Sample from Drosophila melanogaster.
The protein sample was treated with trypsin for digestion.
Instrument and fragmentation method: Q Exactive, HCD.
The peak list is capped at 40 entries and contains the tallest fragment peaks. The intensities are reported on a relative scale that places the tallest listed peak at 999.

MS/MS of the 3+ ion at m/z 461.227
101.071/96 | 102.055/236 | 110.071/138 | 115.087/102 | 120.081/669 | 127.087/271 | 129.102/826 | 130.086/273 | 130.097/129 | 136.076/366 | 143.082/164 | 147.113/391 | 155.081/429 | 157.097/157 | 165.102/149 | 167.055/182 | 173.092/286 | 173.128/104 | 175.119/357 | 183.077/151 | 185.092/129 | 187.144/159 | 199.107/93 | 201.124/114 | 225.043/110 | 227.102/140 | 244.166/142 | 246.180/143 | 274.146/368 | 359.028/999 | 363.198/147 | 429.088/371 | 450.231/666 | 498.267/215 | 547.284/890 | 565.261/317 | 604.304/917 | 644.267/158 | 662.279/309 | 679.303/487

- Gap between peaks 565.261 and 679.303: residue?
  Observed difference: 114.042. Matching residue: asparagine (N). Residue mass: 114.043.

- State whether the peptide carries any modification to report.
  No, none to report.

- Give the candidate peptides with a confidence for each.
  KSSFDNVGPSTSR (prob. 0.99)

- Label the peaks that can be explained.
  120.081 immonium F | 127.087 int. GP-CO | 129.102 int. VG-CO | 143.082 b3-H2O²⁺ | 155.081 int. GP | 157.097 int. VG | 175.119 y1 | 185.092 int. PS | 199.107 b2-NH3 | 274.146 y5²⁺ | 363.198 y3 | 450.231 b4 | 547.284 y5 | 565.261 b5 | 604.304 y6 | 662.279 b6-NH3 | 679.303 b6

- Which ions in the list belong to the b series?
  b4, b5 and b6.

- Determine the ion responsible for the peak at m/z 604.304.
  The ion y6 gives the peak at m/z 604.304; it corresponds to the last 6 residues (GPSTSR), charge 1+.

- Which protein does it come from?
  Tetratricopeptide repeat protein 14 homolog (CG6621, Q9VGU5), residues 605 to 617; number of other genes with the same peptide: 1.

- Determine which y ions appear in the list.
  y1, y3, y5 and y6.